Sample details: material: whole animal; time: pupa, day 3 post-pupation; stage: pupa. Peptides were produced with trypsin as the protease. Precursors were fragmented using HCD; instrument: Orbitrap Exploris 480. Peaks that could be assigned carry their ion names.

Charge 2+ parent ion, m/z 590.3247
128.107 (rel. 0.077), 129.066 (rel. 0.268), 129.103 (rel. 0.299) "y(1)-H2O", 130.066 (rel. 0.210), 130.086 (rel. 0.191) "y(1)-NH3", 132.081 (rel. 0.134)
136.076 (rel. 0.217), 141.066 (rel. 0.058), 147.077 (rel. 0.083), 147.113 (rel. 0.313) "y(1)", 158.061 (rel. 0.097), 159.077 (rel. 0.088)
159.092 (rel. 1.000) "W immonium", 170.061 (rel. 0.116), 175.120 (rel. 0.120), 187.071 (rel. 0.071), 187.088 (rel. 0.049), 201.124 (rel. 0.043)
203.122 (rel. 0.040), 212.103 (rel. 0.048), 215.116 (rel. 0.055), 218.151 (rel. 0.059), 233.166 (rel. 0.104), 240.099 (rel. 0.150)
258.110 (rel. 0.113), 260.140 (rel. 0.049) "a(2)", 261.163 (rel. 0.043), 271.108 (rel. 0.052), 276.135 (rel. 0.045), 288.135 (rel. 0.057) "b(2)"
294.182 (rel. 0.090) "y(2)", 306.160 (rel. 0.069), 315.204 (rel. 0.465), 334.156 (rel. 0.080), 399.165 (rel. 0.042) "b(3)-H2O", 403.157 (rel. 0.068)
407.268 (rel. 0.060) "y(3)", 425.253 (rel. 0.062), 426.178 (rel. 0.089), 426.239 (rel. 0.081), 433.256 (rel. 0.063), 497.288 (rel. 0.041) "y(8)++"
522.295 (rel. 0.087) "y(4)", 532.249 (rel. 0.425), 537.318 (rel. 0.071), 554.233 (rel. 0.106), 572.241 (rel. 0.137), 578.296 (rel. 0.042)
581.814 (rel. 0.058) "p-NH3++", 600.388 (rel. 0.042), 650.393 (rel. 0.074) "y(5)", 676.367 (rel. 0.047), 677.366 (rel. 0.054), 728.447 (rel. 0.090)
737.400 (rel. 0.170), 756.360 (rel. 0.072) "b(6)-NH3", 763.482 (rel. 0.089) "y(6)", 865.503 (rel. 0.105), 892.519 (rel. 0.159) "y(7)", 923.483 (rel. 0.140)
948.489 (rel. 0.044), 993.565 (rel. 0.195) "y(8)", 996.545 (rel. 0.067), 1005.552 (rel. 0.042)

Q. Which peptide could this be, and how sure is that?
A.
* WTELKDLFK: 99%

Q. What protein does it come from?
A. RRM domain-containing protein (A0A8R2APH0), residues 51 to 59 (other genes whose proteins hold it: 1).

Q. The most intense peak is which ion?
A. Assignment for m/z 159.092: W immonium, i.e. the immonium ion of tryptophan.

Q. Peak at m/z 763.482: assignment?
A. At m/z 763.482: y(6), corresponding to the last 6 residues (LKDLFK), charge 1+.